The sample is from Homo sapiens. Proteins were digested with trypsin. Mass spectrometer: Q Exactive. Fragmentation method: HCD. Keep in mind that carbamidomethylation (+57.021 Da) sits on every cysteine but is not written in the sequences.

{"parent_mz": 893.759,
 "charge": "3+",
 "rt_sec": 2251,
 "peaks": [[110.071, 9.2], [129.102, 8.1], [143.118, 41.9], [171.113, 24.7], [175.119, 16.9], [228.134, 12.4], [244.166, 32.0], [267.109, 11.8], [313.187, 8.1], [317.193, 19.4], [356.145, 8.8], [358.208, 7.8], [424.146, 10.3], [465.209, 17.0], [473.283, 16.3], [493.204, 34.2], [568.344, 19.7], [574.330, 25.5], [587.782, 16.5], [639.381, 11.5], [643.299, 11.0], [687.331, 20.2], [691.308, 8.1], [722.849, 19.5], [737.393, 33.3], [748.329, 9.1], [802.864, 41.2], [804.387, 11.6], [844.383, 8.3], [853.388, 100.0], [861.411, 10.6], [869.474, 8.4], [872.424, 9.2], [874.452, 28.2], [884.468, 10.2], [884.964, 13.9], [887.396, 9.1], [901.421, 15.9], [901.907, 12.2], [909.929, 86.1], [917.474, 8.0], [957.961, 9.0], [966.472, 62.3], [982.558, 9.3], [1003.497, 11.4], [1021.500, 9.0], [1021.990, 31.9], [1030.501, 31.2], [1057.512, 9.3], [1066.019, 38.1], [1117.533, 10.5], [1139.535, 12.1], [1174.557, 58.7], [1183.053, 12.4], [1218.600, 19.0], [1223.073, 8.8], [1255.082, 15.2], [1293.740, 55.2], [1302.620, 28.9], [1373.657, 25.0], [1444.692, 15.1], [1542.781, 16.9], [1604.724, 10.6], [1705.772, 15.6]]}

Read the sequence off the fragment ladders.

The precursor at m/z 893.759, charge 3+, has a neutral mass of 2678.255 Da.

y ions in order from the C-terminus, measured from water plus a proton (19.018):
y1 175.119: +156.101 = R
y3 317.193: +142.074 = possibly A + A
y ion 473.283: +156.090 = a gap that could be R, or G + V
y ion 574.330: +101.047 = T
y ion 737.393: +163.063 = Y
y ion 874.452: +137.059 = H
y ion 1003.497: +129.045 = E
y ion 1117.533: +114.036 = N
y ion 1174.557: +57.024 = G
y ion 1302.620: +128.063 = Q
y ion 1373.657: +71.037 = A
y ion 1444.692: +71.035 = A
y ion 1604.724: +160.032 = C(+57.02)
y ion 1705.772: +101.048 = T
End of the y ladder to MH+: 973.49 = unidentified residues

From a start of one proton (1.007), the b ions read from the N-terminal end:
b2 171.113: +170.106 = a gap that could be A + V, or G + L/I
b3 228.134: +57.021 = G
b ion 748.329: +520.195 = unidentified residues
b ion 861.411: +113.082 = L/I

Given the precursor mass, the b ion at 861.411 and the y ion at 1705.772 break bonds that are 113.09 apart: L/I

The steps fix (170.106 Da)G(520.195 Da)LLTCAAQGNEHYT(156.090 Da)(142.074 Da)R, where a mass stands for residues that they leave open. Leu and Ile weigh the same, so both are written L.

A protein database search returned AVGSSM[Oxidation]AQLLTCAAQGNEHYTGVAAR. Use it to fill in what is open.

170.106 Da is AV, whose residues add up to 170.106.
520.195 Da is SSM[Oxidation]AQ, whose residues add up to 520.195.
156.090 Da is GV, whose residues add up to 156.090.
142.074 Da is AA, whose residues add up to 142.074.
Peptide mass: 2678.254 Da (calculated).

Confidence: confident
Identified fragments: 175.12 -> y1 | 317.19 -> y3 | 473.28 -> y5 | 574.33 -> y6 | 737.39 -> y7 | 874.45 -> y8 | 1003.50 -> y9 | 1117.53 -> y10 | 1174.56 -> y11 | 587.78 -> y11²⁺ | 1302.62 -> y12 | 1373.66 -> y13 | 687.33 -> y13²⁺ | 1444.69 -> y14 | 722.85 -> y14²⁺ | 1604.72 -> y15 | 802.86 -> y15²⁺ | 1705.77 -> y16 | 853.39 -> y16²⁺ | 909.93 -> y17²⁺ | 966.47 -> y18²⁺ | 1030.50 -> y19²⁺ | 1066.02 -> y20²⁺ | 1139.54 -> y21²⁺ | 1183.05 -> y22²⁺ | 1255.08 -> y24²⁺ | 171.11 -> b2 | 228.13 -> b3 | 748.33 -> b8 | 861.41 -> b9 | 643.30 -> y12-NH3²⁺ | 901.42 -> y17-NH3²⁺ | 957.96 -> y18-NH3²⁺ | 1021.50 -> y19-H2O²⁺ | 1021.99 -> y19-NH3²⁺ | 1057.51 -> y20-NH3²⁺ | 1223.07 -> y24-CH4SO²⁺ | 844.38 -> b9-NH3 | 143.12 -> a2 | 872.42 -> p-CH4SO³⁺ | 267.11 -> int EH | 313.19 -> int AQL | 110.07 -> H immonium